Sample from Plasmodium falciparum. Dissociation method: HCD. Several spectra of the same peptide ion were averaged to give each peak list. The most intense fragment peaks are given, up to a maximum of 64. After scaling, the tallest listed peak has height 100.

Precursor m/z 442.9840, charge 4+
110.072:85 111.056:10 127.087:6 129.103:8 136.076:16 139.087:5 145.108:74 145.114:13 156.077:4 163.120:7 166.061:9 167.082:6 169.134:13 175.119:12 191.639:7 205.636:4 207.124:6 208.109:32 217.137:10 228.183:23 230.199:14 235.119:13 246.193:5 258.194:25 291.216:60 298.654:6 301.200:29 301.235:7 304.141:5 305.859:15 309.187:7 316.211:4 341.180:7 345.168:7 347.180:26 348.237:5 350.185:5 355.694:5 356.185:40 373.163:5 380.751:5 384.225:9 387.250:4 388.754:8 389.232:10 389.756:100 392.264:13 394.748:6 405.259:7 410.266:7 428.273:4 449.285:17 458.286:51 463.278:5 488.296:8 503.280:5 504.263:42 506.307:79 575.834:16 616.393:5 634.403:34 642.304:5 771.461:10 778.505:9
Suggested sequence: (+144.10)-IMNSS(+79.97)PHK(+144.10)GGTK(+144.10)
Confidence in the match: 75%
Competing matches: (+144.10)-IMNS(+79.97)SPHK(+144.10)GGTK(+144.10) (confidence 20%)
Labelled peaks for the leading candidate: {"y1": 291.216, "y2": 392.264, "y3": 449.285, "y4": 506.307, "y5": 778.505, "y5++": 389.756, "y6++": 458.286, "y6+++": 305.859, "b1": 258.194, "b2": 389.232, "b3": 503.280, "y4-H2O": 488.296, "y5-H2O++": 380.751, "a1": 230.199, "internal-PH-CO": 207.124, "internal-PH": 235.119, "internal-K(+144.10)GG": 387.250, "internal-HK(+144.10)": 410.266, "imm. H": 110.072, "cleaved tag": 145.108}